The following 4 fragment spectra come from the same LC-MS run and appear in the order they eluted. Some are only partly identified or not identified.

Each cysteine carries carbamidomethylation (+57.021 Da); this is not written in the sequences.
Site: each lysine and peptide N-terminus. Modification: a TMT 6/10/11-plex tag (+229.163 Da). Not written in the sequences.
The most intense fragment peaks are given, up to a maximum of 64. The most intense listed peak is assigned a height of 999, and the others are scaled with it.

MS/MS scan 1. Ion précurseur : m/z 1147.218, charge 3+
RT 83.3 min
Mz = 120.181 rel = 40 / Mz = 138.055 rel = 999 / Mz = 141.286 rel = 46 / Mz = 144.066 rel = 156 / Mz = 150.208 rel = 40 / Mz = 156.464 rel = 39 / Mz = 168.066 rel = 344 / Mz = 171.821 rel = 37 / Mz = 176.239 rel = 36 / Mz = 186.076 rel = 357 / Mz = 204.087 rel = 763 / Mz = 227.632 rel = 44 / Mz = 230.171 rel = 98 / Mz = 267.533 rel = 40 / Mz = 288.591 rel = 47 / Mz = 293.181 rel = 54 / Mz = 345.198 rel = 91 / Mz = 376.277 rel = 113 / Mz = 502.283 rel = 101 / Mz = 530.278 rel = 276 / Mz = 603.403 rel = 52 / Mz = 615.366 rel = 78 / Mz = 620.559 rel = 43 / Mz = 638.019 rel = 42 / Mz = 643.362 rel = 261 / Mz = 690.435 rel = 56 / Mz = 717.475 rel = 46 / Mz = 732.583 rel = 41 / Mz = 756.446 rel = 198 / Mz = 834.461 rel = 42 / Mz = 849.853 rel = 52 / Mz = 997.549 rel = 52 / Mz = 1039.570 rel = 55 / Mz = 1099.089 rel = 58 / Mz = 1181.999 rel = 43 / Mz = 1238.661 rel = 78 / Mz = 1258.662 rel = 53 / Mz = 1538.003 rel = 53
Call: DGQLLPSSNYSNIK carrying about 1445 Da of N-glycan of unsettled composition, taking the precursor as the M+1 isotope peak
Match confidence: highly likely
Close rivals: none
Ion assignments:
Mz = 120.181 rel = 40 assignment = ? / Mz = 138.055 rel = 999 assignment = ox HexNAc fragment / Mz = 141.286 rel = 46 assignment = ? / Mz = 144.066 rel = 156 assignment = ox HexNAc fragment / Mz = 150.208 rel = 40 assignment = ? / Mz = 156.464 rel = 39 assignment = ? / Mz = 168.066 rel = 344 assignment = ox HexNAc-2H2O / Mz = 171.821 rel = 37 assignment = ? / Mz = 176.239 rel = 36 assignment = ? / Mz = 186.076 rel = 357 assignment = ox HexNAc-H2O / Mz = 204.087 rel = 763 assignment = ox HexNAc / Mz = 227.632 rel = 44 assignment = ? / Mz = 230.171 rel = 98 assignment = tag ion / Mz = 267.533 rel = 40 assignment = ? / Mz = 288.591 rel = 47 assignment = ? / Mz = 293.181 rel = 54 assignment = ? / Mz = 345.198 rel = 91 assignment = b1 / Mz = 376.277 rel = 113 assignment = y1 / Mz = 502.283 rel = 101 assignment = a3 / Mz = 530.278 rel = 276 assignment = b3 / Mz = 603.403 rel = 52 assignment = y3 / Mz = 615.366 rel = 78 assignment = a4 / Mz = 620.559 rel = 43 assignment = ? / Mz = 638.019 rel = 42 assignment = ? / Mz = 643.362 rel = 261 assignment = b4 / Mz = 690.435 rel = 56 assignment = y4 / Mz = 717.475 rel = 46 assignment = ? / Mz = 732.583 rel = 41 assignment = ? / Mz = 756.446 rel = 198 assignment = b5 / Mz = 834.461 rel = 42 assignment = ? / Mz = 849.853 rel = 52 assignment = ? / Mz = 997.549 rel = 52 assignment = Y0(2+) / Mz = 1039.570 rel = 55 assignment = ? / Mz = 1099.089 rel = 58 assignment = Y1(2+) / Mz = 1181.999 rel = 43 assignment = ? / Mz = 1238.661 rel = 78 assignment = y9 / Mz = 1258.662 rel = 53 assignment = ? / Mz = 1538.003 rel = 53 assignment = ?

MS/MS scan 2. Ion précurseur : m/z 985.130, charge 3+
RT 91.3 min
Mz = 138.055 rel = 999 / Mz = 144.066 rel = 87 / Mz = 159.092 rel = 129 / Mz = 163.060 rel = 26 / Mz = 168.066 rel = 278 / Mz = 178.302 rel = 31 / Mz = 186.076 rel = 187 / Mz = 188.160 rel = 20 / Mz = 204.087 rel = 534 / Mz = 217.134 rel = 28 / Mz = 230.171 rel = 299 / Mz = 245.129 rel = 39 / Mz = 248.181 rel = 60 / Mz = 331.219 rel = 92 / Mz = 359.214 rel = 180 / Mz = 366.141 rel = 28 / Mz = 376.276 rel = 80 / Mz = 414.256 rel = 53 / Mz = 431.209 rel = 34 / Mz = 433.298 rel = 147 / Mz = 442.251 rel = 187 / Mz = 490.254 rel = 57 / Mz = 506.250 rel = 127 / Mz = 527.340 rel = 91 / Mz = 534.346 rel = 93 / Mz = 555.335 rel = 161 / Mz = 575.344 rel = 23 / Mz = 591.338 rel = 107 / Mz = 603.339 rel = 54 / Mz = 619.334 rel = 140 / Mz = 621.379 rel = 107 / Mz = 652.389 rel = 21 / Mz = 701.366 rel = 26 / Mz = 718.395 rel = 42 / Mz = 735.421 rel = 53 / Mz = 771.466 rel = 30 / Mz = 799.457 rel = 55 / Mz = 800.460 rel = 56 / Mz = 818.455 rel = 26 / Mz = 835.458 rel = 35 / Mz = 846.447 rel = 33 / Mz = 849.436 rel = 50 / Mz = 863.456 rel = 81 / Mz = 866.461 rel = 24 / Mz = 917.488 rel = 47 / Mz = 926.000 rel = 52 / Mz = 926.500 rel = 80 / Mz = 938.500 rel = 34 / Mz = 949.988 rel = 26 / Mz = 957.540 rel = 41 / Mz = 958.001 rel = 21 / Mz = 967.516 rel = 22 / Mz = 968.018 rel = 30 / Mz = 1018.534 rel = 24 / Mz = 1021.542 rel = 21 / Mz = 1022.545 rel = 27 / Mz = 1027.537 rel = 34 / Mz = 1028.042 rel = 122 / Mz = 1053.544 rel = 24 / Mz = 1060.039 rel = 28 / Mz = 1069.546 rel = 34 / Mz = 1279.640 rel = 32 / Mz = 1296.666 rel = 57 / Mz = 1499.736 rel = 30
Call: unidentified

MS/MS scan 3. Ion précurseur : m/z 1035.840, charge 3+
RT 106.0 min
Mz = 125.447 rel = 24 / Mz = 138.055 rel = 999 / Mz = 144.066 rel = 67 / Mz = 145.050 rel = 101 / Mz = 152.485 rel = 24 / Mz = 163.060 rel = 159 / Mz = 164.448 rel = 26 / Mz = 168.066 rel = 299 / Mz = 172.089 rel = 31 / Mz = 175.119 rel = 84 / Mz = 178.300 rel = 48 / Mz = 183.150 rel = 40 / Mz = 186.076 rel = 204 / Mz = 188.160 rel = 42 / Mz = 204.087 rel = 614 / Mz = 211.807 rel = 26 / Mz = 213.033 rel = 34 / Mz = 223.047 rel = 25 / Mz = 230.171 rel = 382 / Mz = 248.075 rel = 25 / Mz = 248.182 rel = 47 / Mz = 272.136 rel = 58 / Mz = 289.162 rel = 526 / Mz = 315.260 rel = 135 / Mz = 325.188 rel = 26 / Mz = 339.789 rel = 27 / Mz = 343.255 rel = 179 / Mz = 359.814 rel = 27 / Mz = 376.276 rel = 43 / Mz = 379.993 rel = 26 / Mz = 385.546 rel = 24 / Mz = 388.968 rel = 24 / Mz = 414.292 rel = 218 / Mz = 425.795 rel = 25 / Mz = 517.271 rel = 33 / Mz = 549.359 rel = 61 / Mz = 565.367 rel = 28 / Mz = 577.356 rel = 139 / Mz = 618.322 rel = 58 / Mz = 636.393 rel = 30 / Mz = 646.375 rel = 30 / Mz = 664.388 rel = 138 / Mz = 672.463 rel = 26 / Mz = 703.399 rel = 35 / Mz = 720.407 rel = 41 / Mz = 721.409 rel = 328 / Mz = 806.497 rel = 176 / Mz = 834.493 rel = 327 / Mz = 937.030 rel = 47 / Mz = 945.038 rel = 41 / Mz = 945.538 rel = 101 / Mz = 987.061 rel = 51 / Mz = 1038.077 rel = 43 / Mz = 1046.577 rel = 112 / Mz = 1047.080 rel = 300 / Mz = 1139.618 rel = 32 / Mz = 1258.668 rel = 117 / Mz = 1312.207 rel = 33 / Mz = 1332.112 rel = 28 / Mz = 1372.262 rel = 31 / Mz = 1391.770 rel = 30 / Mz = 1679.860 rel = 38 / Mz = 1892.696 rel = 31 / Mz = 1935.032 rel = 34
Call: LAYSGIPLN[Glycan:HexNAc2Hex5]LTLDNR
Match confidence: highly likely
Close rivals: none
PTMs: an N-glycan of composition HexNAc2Hex5 on N9; Molecular formula: C128[13C]4H218N23[15N]O60; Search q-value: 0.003; Order taken from the database: P7-L10, L12-D13
Ion assignments:
Mz = 125.447 rel = 24 assignment = ? / Mz = 138.055 rel = 999 assignment = ox HexNAc fragment / Mz = 144.066 rel = 67 assignment = ox HexNAc fragment / Mz = 145.050 rel = 101 assignment = ? / Mz = 152.485 rel = 24 assignment = ? / Mz = 163.060 rel = 159 assignment = ? / Mz = 164.448 rel = 26 assignment = ? / Mz = 168.066 rel = 299 assignment = ox HexNAc-2H2O / Mz = 172.089 rel = 31 assignment = ? / Mz = 175.119 rel = 84 assignment = y1 / Mz = 178.300 rel = 48 assignment = ? / Mz = 183.150 rel = 40 assignment = ? / Mz = 186.076 rel = 204 assignment = ox HexNAc-H2O / Mz = 188.160 rel = 42 assignment = ? / Mz = 204.087 rel = 614 assignment = ox HexNAc / Mz = 211.807 rel = 26 assignment = ? / Mz = 213.033 rel = 34 assignment = ? / Mz = 223.047 rel = 25 assignment = ? / Mz = 230.171 rel = 382 assignment = tag ion / Mz = 248.075 rel = 25 assignment = ? / Mz = 248.182 rel = 47 assignment = ? / Mz = 272.136 rel = 58 assignment = y2-NH3 / Mz = 289.162 rel = 526 assignment = y2 / Mz = 315.260 rel = 135 assignment = a1 / Mz = 325.188 rel = 26 assignment = PLN internal / Mz = 339.789 rel = 27 assignment = ? / Mz = 343.255 rel = 179 assignment = b1 / Mz = 359.814 rel = 27 assignment = ? / Mz = 376.276 rel = 43 assignment = ? / Mz = 379.993 rel = 26 assignment = ? / Mz = 385.546 rel = 24 assignment = ? / Mz = 388.968 rel = 24 assignment = ? / Mz = 414.292 rel = 218 assignment = b2 / Mz = 425.795 rel = 25 assignment = ? / Mz = 517.271 rel = 33 assignment = y4 / Mz = 549.359 rel = 61 assignment = a3 / Mz = 565.367 rel = 28 assignment = ? / Mz = 577.356 rel = 139 assignment = b3 / Mz = 618.322 rel = 58 assignment = y5 / Mz = 636.393 rel = 30 assignment = a4 / Mz = 646.375 rel = 30 assignment = b4-H2O / Mz = 664.388 rel = 138 assignment = b4 / Mz = 672.463 rel = 26 assignment = ? / Mz = 703.399 rel = 35 assignment = b5-H2O / Mz = 720.407 rel = 41 assignment = ? / Mz = 721.409 rel = 328 assignment = b5 / Mz = 806.497 rel = 176 assignment = a6 / Mz = 834.493 rel = 327 assignment = b6 / Mz = 937.030 rel = 47 assignment = ? / Mz = 945.038 rel = 41 assignment = Y0(2+) / Mz = 945.538 rel = 101 assignment = ? / Mz = 987.061 rel = 51 assignment = ? / Mz = 1038.077 rel = 43 assignment = ? / Mz = 1046.577 rel = 112 assignment = Y1(2+) / Mz = 1047.080 rel = 300 assignment = ? / Mz = 1139.618 rel = 32 assignment = ? / Mz = 1258.668 rel = 117 assignment = ? / Mz = 1312.207 rel = 33 assignment = ? / Mz = 1332.112 rel = 28 assignment = ? / Mz = 1372.262 rel = 31 assignment = ? / Mz = 1391.770 rel = 30 assignment = ? / Mz = 1679.860 rel = 38 assignment = ? / Mz = 1892.696 rel = 31 assignment = ? / Mz = 1935.032 rel = 34 assignment = ?

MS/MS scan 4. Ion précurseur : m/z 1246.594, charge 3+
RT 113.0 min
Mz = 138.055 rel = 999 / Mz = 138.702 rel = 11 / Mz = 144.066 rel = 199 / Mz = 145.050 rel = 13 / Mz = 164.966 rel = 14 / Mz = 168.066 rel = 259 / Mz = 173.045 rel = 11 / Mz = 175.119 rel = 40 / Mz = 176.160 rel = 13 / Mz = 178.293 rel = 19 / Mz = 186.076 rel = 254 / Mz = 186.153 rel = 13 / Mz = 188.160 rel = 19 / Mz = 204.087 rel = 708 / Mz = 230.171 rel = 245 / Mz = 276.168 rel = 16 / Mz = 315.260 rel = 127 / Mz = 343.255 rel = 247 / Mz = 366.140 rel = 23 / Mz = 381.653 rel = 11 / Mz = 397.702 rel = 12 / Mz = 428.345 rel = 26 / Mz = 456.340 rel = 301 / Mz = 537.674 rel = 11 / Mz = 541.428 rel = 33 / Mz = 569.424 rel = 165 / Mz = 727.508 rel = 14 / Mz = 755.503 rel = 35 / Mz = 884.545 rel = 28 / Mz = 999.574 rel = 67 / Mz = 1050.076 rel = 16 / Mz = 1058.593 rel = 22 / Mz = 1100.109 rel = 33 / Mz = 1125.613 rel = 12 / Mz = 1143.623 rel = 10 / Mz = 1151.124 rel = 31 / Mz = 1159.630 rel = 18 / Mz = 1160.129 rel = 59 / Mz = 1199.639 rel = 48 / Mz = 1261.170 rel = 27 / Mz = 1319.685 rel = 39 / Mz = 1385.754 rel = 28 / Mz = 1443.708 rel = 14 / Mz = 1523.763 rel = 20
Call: ILIWEDGSLEINN[Glycan:HexNAc4Hex5]ITR
Match confidence: highly likely
Close rivals: none
PTMs: an N-glycan of composition HexNAc4Hex5 on N13; Molecular formula: C154[13C]4H258N27[15N]O74; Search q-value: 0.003; Order taken from the database: G7-S8, L9-E10, I11-I14
Ion assignments:
Mz = 138.055 rel = 999 assignment = ox HexNAc fragment / Mz = 138.702 rel = 11 assignment = ? / Mz = 144.066 rel = 199 assignment = ox HexNAc fragment / Mz = 145.050 rel = 13 assignment = ? / Mz = 164.966 rel = 14 assignment = ? / Mz = 168.066 rel = 259 assignment = ox HexNAc-2H2O / Mz = 173.045 rel = 11 assignment = ? / Mz = 175.119 rel = 40 assignment = y1 / Mz = 176.160 rel = 13 assignment = ? / Mz = 178.293 rel = 19 assignment = ? / Mz = 186.076 rel = 254 assignment = ox HexNAc-H2O / Mz = 186.153 rel = 13 assignment = ? / Mz = 188.160 rel = 19 assignment = ? / Mz = 204.087 rel = 708 assignment = ox HexNAc / Mz = 230.171 rel = 245 assignment = tag ion / Mz = 276.168 rel = 16 assignment = y2 / Mz = 315.260 rel = 127 assignment = a1 / Mz = 343.255 rel = 247 assignment = b1 / Mz = 366.140 rel = 23 assignment = ox HexHexNAc / Mz = 381.653 rel = 11 assignment = ? / Mz = 397.702 rel = 12 assignment = ? / Mz = 428.345 rel = 26 assignment = a2 / Mz = 456.340 rel = 301 assignment = b2 / Mz = 537.674 rel = 11 assignment = ? / Mz = 541.428 rel = 33 assignment = a3 / Mz = 569.424 rel = 165 assignment = b3 / Mz = 727.508 rel = 14 assignment = a4 / Mz = 755.503 rel = 35 assignment = b4 / Mz = 884.545 rel = 28 assignment = b5 / Mz = 999.574 rel = 67 assignment = b6 / Mz = 1050.076 rel = 16 assignment = ? / Mz = 1058.593 rel = 22 assignment = ? / Mz = 1100.109 rel = 33 assignment = ? / Mz = 1125.613 rel = 12 assignment = b8-H2O / Mz = 1143.623 rel = 10 assignment = b8 / Mz = 1151.124 rel = 31 assignment = ? / Mz = 1159.630 rel = 18 assignment = Y1(2+) / Mz = 1160.129 rel = 59 assignment = ? / Mz = 1199.639 rel = 48 assignment = ? / Mz = 1261.170 rel = 27 assignment = Y2(2+) / Mz = 1319.685 rel = 39 assignment = ? / Mz = 1385.754 rel = 28 assignment = b10 / Mz = 1443.708 rel = 14 assignment = ? / Mz = 1523.763 rel = 20 assignment = ?

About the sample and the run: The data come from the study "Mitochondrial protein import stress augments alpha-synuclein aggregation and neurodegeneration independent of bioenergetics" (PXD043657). Sample origin: Mus musculus. Experimental condition: material: spinal cord, Triton X-100 insoluble fraction; extract: 0.5% Triton X-100 insoluble fraction. The protease here was trypsin. The spectra were recorded on Orbitrap Fusion Lumos.